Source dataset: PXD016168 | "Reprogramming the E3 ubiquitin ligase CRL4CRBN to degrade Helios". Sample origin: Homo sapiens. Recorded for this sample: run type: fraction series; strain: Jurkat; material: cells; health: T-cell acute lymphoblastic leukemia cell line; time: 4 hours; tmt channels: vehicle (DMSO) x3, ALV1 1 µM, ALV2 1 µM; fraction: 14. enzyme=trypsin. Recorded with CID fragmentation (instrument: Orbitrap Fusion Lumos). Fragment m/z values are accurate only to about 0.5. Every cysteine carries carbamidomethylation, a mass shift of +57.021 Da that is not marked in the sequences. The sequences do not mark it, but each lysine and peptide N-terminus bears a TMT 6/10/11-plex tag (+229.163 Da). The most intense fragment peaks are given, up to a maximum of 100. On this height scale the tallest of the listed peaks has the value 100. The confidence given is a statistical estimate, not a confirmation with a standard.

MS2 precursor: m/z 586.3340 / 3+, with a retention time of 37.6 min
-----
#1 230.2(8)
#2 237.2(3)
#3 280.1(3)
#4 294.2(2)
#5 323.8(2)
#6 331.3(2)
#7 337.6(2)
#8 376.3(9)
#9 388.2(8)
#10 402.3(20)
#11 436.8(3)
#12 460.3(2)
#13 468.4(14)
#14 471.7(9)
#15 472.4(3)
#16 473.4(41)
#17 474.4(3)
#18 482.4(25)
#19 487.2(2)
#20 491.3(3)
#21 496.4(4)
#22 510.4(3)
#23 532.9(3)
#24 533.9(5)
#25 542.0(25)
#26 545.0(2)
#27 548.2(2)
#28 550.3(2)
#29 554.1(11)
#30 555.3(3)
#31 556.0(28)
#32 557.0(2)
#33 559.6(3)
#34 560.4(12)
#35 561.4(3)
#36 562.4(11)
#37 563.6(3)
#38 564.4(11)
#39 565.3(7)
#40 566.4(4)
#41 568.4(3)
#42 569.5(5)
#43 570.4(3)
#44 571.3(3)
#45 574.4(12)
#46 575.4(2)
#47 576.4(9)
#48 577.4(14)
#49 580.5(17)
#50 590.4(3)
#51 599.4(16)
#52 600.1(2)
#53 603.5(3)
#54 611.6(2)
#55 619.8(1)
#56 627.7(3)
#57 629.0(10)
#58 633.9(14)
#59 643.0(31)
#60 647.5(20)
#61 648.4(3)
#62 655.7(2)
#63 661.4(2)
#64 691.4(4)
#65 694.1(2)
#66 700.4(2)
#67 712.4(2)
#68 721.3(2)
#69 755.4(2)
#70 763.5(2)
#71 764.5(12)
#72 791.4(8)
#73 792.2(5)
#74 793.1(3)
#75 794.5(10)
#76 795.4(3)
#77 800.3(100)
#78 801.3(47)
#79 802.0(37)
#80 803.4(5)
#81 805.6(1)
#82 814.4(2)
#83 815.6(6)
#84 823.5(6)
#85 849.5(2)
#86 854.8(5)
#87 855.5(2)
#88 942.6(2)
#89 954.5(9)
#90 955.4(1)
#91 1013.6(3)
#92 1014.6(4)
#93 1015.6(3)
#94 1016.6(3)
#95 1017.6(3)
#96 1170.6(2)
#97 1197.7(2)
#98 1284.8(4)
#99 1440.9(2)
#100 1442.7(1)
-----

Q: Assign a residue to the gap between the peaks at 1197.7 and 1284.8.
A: The two peaks differ by 87.1; this matches serine (S), residue mass 87.0.

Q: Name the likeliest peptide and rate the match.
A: KSECFSSPK - 99%

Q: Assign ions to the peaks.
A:
376.3 → y1
473.4 → y2
237.2 → y2^2
560.4 → y3
647.5 → y4
794.5 → y5
954.5 → y6
1170.6 → y8
294.2 → b1^2
402.3 → b3^2
482.4 → b4^2
556.0 → b5^2
1197.7 → b6
599.4 → b6^2
1284.8 → b7
643.0 → b7^2
691.4 → b8^2
590.4 → b6-H2O^2
633.9 → b7-H2O^2
580.5 → precursor-H2O^3
474.4 → y2 M+1
561.4 → y3 M+1
648.4 → y4 M+1
795.4 → y5 M+1
955.4 → y6 M+1

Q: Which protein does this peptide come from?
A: ORC ubiquitin ligase 1 (OBI1, Q5W0B1), residues 455 to 463.

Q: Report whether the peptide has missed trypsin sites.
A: Count: 1. Location: after K1.

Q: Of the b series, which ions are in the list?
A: b1, b3, b4, b5, b6, b7 and b8.

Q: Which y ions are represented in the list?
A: y1, y2, y3, y4, y5, y6 and y8.